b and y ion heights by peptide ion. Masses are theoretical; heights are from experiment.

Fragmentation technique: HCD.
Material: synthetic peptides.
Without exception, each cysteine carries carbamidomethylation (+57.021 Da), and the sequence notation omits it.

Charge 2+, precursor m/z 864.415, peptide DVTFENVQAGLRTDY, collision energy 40
[182.081,12] "y1+"
[215.103,100] "b2+"
[316.150,58] "b3+"
[398.156,3] "y3+"
[462.233,6] "y8++"
[463.219,5] "b4+"
[554.257,36] "y4+"
[592.261,7] "b5+"
[667.341,10] "y5+"
[706.304,2] "b6+"
[724.362,63] "y6+"
[795.400,65] "y7+"
[805.373,6] "b7+"
[923.458,79] "y8+"
[933.431,7] "b8+"
[1022.527,33] "y9+"
[1136.569,55] "y10+"
[1265.612,41] "y11+"
[1412.680,19] "y12+"
[1513.728,10] "y13+"

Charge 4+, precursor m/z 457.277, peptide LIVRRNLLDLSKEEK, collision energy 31
[147.113,20] "y1+"
[227.175,1] "b2+"
[267.150,2] "y4++"
[276.155,8] "y2+"
[310.666,5] "y5++"
[365.233,3] "b9+++"
[367.208,19] "y6++"
[376.748,2] "b6++"
[405.198,6] "y3+"
[433.290,2] "b7++"
[489.832,2] "b8++"
[517.651,8] "b13+++"
[533.293,10] "y4+"
[547.346,100] "b9++"
[560.665,7] "b14+++"
[603.888,13] "b10++"
[620.325,10] "y5+"
[647.404,13] "b11++"
[711.451,5] "b12++"
[733.409,1] "y6+"

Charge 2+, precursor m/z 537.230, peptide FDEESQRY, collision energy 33
[182.081,22] "y1+"
[263.103,48] "b2+"
[338.182,10] "y2+"
[392.145,9] "b3+"
[466.241,13] "y3+"
[553.273,62] "y4+"
[682.315,52] "y5+"
[811.358,100] "y6+"
[926.385,87] "y7+"

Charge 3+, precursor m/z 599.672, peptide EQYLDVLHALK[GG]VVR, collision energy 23
[175.119,2] "y1+"
[258.108,12] "b2+"
[274.187,1] "y2+"
[308.200,1] "y4++"
[373.256,3] "y3+"
[400.261,1] "y6++"
[421.172,2] "b3+"
[468.791,9] "y7++"
[525.333,16] "y8++"
[574.867,27] "y9++"
[615.394,4] "y4+"
[632.380,100] "y10++"
[688.922,59] "y11++"
[728.478,2] "y5+"
[770.454,93] "y12++"
[799.515,3] "y6+"
[936.574,2] "y7+"

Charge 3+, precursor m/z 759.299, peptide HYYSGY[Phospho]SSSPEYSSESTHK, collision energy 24
[147.113,4] "y1+"
[284.172,1] "y2+"
[301.130,13] "b2+"
[388.183,2] "y7++"
[426.142,4] "b6++"
[464.193,4] "b3+"
[469.658,2] "b7++"
[469.714,9] "y8++"
[472.251,5] "y4+"
[582.762,100] "y10++"
[601.294,4] "y5+"
[608.246,2] "b5+"
[626.278,16] "y11++"
[688.326,11] "y6+"
[751.269,2] "b12++"
[775.358,24] "y7+"
[794.785,2] "b13++"
[851.276,6] "b6+"
[863.336,3] "y15++"
[906.852,4] "y16++"
[988.383,18] "y17++"
[1025.340,7] "b8+"
[1065.392,4] "b18++"
[1067.464,7] "y9+"
[1069.915,8] "y18++"
[1112.372,31] "b9+"
[1164.517,23] "y10+"
[1251.549,2] "y11+"
[1338.467,8] "b11+"

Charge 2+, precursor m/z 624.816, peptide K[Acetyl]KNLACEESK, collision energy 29
[147.113,36] "y1+"
[234.145,45] "y2+"
[299.208,45] "b2+"
[363.187,10] "y3+"
[526.335,14] "b4+"
[539.763,10] "y9++"
[652.261,16] "y5+"
[723.298,41] "y6+"
[836.382,26] "y7+"
[950.425,100] "y8+"
[1015.488,15] "b8+"
[1102.520,11] "b9+"

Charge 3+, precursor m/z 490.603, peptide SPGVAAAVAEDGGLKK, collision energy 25
[147.113,8] "y1+"
[185.092,24] "b2+"
[242.114,9] "b3+"
[251.671,22] "y5++"
[275.208,2] "y2+"
[309.184,14] "y6++"
[341.182,14] "b4+"
[373.706,11] "y7++"
[388.292,1] "y3+"
[409.224,21] "y8++"
[412.219,5] "b5+"
[445.313,2] "y4+"
[458.759,9] "y9++"
[483.256,7] "b6+"
[494.277,6] "y10++"
[502.335,11] "y5+"
[529.796,12] "y11++"
[554.293,44] "b7+"
[565.314,50] "y12++"
[614.848,8] "y13++"
[617.362,54] "y6+"
[643.359,100] "y14++"
[653.362,37] "b8+"
[691.886,15] "y15++"
[724.399,12] "b9+"
[746.404,35] "y7+"
[817.441,38] "y8+"
[853.441,2] "b10+"
[916.510,8] "y9+"
[968.468,4] "b11+"
[987.547,4] "y10+"

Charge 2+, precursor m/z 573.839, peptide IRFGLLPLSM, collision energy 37
[150.058,35] "y1+"
[237.090,43] "y2+"
[270.192,4] "b2+"
[294.187,2] "b5++"
[350.174,2] "y3+"
[350.729,3] "b6++"
[399.255,5] "b7++"
[447.227,11] "y4+"
[474.282,3] "b4+"
[587.366,28] "b5+"
[700.450,100] "b6+"
[797.503,4] "b7+"
[910.587,26] "b8+"
[997.619,5] "b9+"

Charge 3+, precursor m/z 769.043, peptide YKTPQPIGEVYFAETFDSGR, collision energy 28
[175.119,3] "y1+"
[232.140,3] "y2+"
[291.138,2] "y5++"
[292.166,13] "b2+"
[319.172,35] "y3+"
[341.661,2] "y6++"
[358.192,2] "b6++"
[393.213,10] "b3+"
[414.734,2] "b7++"
[434.199,24] "y4+"
[507.766,10] "b9++"
[515.235,8] "y9++"
[557.301,10] "b10++"
[581.268,44] "y5+"
[618.325,19] "b5+"
[638.832,6] "b11++"
[682.315,71] "y6+"
[712.366,11] "b12++"
[747.885,8] "b13++"
[811.358,73] "y7+"
[828.461,6] "b7+"
[844.402,13] "y15++"
[882.395,100] "y8+"
[885.483,3] "b8+"
[1014.525,14] "b9+"
[1029.464,68] "y9+"
[1113.594,25] "b10+"
[1192.527,30] "y10+"
[1276.657,14] "b11+"
[1477.659,3] "y13+"

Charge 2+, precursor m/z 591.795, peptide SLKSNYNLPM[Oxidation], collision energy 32
[166.053,13] "y1+"
[201.123,2] "b2+"
[263.106,100] "y2+"
[329.218,1] "b3+"
[376.190,4] "y3+"
[416.250,1] "b4+"
[530.293,2] "b5+"
[693.357,4] "b6+"
[807.400,5] "b7+"
[920.484,8] "b8+"
[982.466,1] "y8+"

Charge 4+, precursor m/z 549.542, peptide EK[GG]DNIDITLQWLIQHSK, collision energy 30
[147.113,9] "y1+"
[234.145,20] "y2+"
[363.219,3] "y6++"
[371.204,33] "y3+"
[372.188,10] "b2+"
[384.889,2] "y9+++"
[415.188,6] "b6++"
[456.259,13] "y7++"
[487.215,5] "b3+"
[499.262,30] "y4+"
[520.288,25] "y8++"
[576.830,41] "y9++"
[601.258,38] "b4+"
[612.346,57] "y5+"
[627.354,100] "y10++"
[683.896,59] "y11++"
[714.342,13] "b5+"
[725.430,47] "y6+"
[741.409,89] "y12++"
[829.369,37] "b6+"
[911.510,79] "y7+"
[1039.568,37] "y8+"
[1152.652,10] "y9+"
[1253.700,5] "y10+"

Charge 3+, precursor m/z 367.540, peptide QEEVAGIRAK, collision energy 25
[147.113,5] "y1+"
[218.150,2] "y2+"
[244.171,3] "y4++"
[258.108,3] "b2+"
[272.682,38] "y5++"
[308.200,100] "y6++"
[357.735,37] "y7++"
[374.251,15] "y3+"
[387.151,3] "b3+"
[422.256,23] "y8++"
[477.754,9] "b9++"
[486.219,3] "b4+"
[486.777,6] "y9++"
[487.335,10] "y4+"
[544.357,71] "y5+"
[615.394,55] "y6+"
[714.462,4] "y7+"

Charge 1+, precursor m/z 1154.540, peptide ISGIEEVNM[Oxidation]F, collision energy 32
[201.123,11] "b2+"
[258.145,55] "b3+"
[313.122,71] "y2+"
[371.229,22] "b4+"
[427.165,100] "y3+"
[500.271,42] "b5+"
[526.233,29] "y4+"
[629.314,60] "b6+"
[655.276,7] "y5+"
[728.383,45] "b7+"
[842.425,27] "b8+"
[954.424,8] "y8+"
[989.461,18] "b9+"

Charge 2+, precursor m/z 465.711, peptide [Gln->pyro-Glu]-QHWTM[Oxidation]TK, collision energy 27
[147.113,6] "y1+"
[248.160,9] "y2+"
[249.098,100] "b2+"
[395.196,11] "y3+"
[410.195,4] "y6++"
[435.178,23] "b3+"
[496.244,40] "y4+"
[536.225,7] "b4+"
[682.323,52] "y5+"
[784.308,2] "b6+"